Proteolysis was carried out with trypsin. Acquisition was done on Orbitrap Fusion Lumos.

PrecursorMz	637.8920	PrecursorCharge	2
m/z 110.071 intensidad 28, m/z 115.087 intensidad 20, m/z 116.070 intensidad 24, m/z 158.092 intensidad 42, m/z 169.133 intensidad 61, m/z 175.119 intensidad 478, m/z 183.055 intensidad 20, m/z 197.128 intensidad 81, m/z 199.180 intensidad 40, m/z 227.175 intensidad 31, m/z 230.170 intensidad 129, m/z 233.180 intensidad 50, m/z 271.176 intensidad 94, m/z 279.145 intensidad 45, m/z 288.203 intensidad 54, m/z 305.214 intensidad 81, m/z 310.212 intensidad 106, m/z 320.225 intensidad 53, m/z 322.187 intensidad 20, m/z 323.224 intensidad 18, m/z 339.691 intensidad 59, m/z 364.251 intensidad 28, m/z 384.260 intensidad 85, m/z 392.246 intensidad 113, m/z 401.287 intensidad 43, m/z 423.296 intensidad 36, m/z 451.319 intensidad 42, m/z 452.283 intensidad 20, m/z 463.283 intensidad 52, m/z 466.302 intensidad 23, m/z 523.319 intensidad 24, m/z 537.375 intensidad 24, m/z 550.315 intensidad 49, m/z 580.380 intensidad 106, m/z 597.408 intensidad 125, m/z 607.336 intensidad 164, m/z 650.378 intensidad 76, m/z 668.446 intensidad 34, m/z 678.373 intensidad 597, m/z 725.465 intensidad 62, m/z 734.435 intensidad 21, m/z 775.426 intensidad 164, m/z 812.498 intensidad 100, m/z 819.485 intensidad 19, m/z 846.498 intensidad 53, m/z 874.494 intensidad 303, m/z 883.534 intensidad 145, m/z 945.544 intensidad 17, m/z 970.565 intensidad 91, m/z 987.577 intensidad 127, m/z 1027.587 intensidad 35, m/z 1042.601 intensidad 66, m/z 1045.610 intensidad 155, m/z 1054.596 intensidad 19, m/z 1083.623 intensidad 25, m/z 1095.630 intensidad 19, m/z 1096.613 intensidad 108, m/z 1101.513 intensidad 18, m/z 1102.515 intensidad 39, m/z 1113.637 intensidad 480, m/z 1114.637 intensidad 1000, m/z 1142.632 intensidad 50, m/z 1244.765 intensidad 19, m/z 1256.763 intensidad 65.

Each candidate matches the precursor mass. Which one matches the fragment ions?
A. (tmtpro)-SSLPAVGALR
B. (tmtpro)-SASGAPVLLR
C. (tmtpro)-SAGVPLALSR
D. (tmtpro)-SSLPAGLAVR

B
b and y ions matched: 5 for A, 16 for B, 5 for C and 3 for D.

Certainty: 0.99
Annotated peaks: y_1 (175.119) | y_2 (288.203) | y_3 (401.287) | y_5 (597.408) | y_6 (668.446) | y_7 (725.465) | y_8 (812.498) | y_9 (883.534) | b_1 (392.246) | b_2 (463.283) | b_3 (550.315) | b_4 (607.336) | b_5 (678.373) | b_6 (775.426) | b_7 (874.494) | b_8 (987.577) | y_1-NH3 (158.092) | y_2-NH3 (271.176) | y_3-NH3 (384.260) | y_5-NH3 (580.380) | a_1 (364.251) | a_5 (650.378) | a_7 (846.498) | PV-CO internal (169.133) | PV internal (197.128) | LL-CO internal (199.180) | LL internal (227.175) | PVL internal (310.212) | PVLL internal (423.296) | cleaved tag (305.214)